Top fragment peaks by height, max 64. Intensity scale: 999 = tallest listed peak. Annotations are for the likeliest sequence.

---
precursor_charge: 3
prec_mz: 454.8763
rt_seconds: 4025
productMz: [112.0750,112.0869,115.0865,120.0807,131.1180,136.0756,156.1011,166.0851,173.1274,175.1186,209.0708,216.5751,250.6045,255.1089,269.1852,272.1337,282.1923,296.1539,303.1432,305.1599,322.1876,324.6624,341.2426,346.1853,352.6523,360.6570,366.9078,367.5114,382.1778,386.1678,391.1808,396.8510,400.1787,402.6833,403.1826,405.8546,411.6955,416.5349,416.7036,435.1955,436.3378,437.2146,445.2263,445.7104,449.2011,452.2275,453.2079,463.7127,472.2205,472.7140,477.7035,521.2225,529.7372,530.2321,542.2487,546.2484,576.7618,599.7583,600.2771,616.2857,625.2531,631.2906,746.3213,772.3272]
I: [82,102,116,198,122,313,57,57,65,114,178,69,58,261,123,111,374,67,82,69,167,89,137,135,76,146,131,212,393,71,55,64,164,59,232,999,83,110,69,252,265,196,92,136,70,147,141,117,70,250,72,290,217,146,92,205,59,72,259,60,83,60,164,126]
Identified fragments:
y1 +F	166.0851
y2 +R	322.1876
y3 +D	437.2146
y4 +Y	600.2771
y6 +GD	772.3272
y8++ +YR	546.2484
y9+++ +R	416.5349
b2 +DR	272.1337
b3 +Y	435.1955
b4++ +R	296.1539
b5++ +G	324.6624
b6++ +D	382.1778
b7++ +Y	463.7127
b8++ +D	521.2225
y2-NH3	305.1599
b2-NH3	255.1089
b5-NH3	631.2906
b6-NH3	746.3213
precursor-NH3+++	449.2011
imm(R-NH3)	112.0869
imm(F)	120.0807
imm(Y)	136.0756
ID: DRYRGDYDRF (99%)
PTMs: none
Error: -3.1 ppm
Explained intensity: 38%
Bonds covered: 9 of 9
Protein match: Heterogeneous nuclear ribonucleoprotein U-like protein 2 (HNRNPUL2, Q1KMD3)
Residues: 692-701
Observed mass: 1361.607 Da

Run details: The sample was prepared from Homo sapiens. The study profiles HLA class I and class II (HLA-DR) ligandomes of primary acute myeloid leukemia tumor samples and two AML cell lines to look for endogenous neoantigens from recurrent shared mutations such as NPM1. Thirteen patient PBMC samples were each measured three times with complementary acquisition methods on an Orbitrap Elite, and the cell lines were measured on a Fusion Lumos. Sample conditions: material: peripheral blood mononuclear cells; clinical group: acute myeloid leukemia; extract: HLA-bound peptides (immunoprecipitation). No protease was used to prepare these peptides. The technique used to fragment the peptides was HCD.